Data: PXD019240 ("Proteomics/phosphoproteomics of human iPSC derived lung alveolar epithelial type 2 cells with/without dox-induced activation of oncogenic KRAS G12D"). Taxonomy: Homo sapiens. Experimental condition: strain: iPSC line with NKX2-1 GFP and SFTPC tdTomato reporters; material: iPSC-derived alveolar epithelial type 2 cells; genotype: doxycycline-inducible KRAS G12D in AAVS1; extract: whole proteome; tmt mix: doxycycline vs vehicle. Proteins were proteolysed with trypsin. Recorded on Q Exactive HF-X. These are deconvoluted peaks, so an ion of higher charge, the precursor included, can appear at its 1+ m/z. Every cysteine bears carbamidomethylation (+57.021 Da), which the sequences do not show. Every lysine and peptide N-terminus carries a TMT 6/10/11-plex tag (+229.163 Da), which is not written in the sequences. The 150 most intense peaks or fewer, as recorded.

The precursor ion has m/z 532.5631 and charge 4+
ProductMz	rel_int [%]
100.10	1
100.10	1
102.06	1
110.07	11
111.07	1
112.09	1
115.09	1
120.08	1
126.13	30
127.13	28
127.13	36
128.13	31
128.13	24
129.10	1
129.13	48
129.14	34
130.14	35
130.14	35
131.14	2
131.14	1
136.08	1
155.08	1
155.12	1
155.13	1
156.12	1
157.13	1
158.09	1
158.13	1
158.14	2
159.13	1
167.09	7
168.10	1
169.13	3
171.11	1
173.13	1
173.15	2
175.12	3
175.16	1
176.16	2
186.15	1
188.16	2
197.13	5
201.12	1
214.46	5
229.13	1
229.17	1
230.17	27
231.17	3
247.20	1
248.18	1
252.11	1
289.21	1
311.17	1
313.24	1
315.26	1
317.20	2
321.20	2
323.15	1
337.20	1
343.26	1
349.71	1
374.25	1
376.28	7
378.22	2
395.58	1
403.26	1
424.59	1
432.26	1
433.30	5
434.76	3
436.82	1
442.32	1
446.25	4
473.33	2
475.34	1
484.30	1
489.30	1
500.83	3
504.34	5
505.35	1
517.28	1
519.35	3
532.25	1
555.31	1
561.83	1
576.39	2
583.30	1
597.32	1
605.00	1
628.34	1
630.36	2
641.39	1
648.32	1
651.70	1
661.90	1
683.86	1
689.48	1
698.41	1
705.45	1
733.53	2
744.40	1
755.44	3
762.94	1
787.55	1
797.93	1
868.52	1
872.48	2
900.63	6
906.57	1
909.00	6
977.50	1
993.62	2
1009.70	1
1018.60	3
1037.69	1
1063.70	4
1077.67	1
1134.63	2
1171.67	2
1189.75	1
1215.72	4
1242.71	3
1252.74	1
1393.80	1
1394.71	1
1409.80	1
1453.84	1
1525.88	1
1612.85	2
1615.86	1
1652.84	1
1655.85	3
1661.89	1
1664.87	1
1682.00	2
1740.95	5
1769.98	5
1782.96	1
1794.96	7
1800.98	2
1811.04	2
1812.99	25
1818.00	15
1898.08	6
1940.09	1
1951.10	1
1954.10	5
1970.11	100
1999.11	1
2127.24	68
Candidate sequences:
  SEAMKEMEKK (0.90)
Formula: C81[13C]16H167N17[15N]4O26S2
Mass error: -0.8 ppm
Share of listed intensity explained: 55%
Protein match: Rho-associated protein kinase 2 (ROCK2, O75116)
Location: 730-739
Species: Homo sapiens
Observed mass: 2126.223 Da
Order not shown by the fragments: M7-E8
Matched peaks: precursor = 2127.24, reporter = 129.13, reporter = 127.13, reporter = 130.14, reporter = 130.14, reporter = 129.14, reporter = 128.13, reporter = 126.13, reporter = 127.13, whole tag = 230.17, reporter = 128.13, y1 = 376.28, b2 = 446.25, whole tag isotope = 231.17, y4 = 993.62, y2 = 733.53, b6 = 1134.63, y8 = 1682.00, y9 = 1811.04, b1 = 317.20, reporter = 131.14, b8 = 1394.71, b3 = 517.28, reporter = 131.14, y5^2+ = 561.83, a1 = 289.21, Imm-E = 102.06, b4 = 648.32